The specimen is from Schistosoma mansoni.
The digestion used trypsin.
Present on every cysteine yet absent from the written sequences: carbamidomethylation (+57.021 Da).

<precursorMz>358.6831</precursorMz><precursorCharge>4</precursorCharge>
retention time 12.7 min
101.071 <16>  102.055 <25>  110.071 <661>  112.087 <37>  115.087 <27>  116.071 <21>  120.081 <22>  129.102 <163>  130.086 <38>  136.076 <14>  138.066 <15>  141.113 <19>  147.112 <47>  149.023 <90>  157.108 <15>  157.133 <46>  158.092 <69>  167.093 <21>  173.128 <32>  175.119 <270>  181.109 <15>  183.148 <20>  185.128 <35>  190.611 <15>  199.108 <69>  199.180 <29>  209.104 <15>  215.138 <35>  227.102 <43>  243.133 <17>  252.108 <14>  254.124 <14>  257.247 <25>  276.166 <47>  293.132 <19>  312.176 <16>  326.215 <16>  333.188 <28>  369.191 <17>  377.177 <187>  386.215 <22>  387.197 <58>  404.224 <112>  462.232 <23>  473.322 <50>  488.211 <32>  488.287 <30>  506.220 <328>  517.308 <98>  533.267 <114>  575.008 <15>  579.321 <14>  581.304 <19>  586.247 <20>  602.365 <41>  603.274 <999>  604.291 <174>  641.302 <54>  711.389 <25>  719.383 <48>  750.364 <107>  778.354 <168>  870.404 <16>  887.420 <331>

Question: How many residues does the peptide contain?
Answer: Peptide length = 12 residues.

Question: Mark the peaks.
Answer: 175.12 = y1 +R, 276.17 = y2 +T, 404.22 = y3 +Q, 517.31 = y4 +L, 711.39 = y6 +GH, 252.11 = b2 +HN, 778.35 = b7, 157.11 = y1-H2O, 158.09 = y1-NH3, 386.22 = y3-H2O, 387.20 = y3-NH3, 750.36 = a7, 101.07 = Imm-Q, 102.06 = Imm-E, 110.07 = Imm-H, 112.09 = Imm-R-NH3

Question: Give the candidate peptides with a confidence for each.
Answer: HNRPSEGHLQTR - strong, 90%